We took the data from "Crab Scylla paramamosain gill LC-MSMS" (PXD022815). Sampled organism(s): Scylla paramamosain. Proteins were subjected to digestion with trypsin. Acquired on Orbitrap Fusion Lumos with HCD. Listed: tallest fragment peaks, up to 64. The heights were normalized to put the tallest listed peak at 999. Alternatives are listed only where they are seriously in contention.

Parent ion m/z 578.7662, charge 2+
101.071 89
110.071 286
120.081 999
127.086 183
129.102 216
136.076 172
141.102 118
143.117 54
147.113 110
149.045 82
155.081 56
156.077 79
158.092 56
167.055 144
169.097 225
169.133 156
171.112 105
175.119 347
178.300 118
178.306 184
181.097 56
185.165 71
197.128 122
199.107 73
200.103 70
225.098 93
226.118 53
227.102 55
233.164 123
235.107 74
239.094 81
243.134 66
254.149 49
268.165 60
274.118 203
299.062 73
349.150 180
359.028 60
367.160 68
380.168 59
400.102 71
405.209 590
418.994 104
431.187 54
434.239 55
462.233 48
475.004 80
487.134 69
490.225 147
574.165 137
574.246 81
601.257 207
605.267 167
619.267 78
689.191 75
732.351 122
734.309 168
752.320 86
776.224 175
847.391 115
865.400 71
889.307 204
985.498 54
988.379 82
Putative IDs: {"GSFLEW(diox)TER": 0.90}
Elemental formula: C51H73N13O18
Mass error: -1.6 ppm
Matched intensity: 33%
Bonds covered: 4 of 8
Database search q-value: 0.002
Protein: Rhodanese domain-containing protein (O3P69_019062, A0AAW0T782)
Organism: Scylla paramamosain
Precursor neutral mass: 1155.518 Da
Order not fixed by the main ion series: G1-F3, E5-W6, T7-E8
Fragment annotation:
101.071 89 n/a
110.071 286 n/a
120.081 999 Imm-F
127.086 183 n/a
129.102 216 n/a
136.076 172 n/a
141.102 118 n/a
143.117 54 n/a
147.113 110 n/a
149.045 82 n/a
155.081 56 n/a
156.077 79 n/a
158.092 56 y1-NH3
167.055 144 n/a
169.097 225 n/a
169.133 156 n/a
171.112 105 n/a
175.119 347 y1
178.300 118 n/a
178.306 184 n/a
181.097 56 n/a
185.165 71 n/a
197.128 122 n/a
199.107 73 n/a
200.103 70 n/a
225.098 93 n/a
226.118 53 n/a
227.102 55 n/a
233.164 123 n/a
235.107 74 n/a
239.094 81 n/a
243.134 66 n/a
254.149 49 n/a
268.165 60 n/a
274.118 203 b3-H2O
299.062 73 n/a
349.150 180 n/a
359.028 60 n/a
367.160 68 n/a
380.168 59 n/a
400.102 71 n/a
405.209 590 b4
418.994 104 n/a
431.187 54 n/a
434.239 55 n/a
462.233 48 n/a
475.004 80 n/a
487.134 69 n/a
490.225 147 n/a
574.165 137 n/a
574.246 81 n/a
601.257 207 n/a
605.267 167 y4-H2O
619.267 78 n/a
689.191 75 n/a
732.351 122 n/a
734.309 168 b6-H2O
752.320 86 b6
776.224 175 n/a
847.391 115 y6-H2O
865.400 71 y6
889.307 204 n/a
985.498 54 n/a
988.379 82 n/a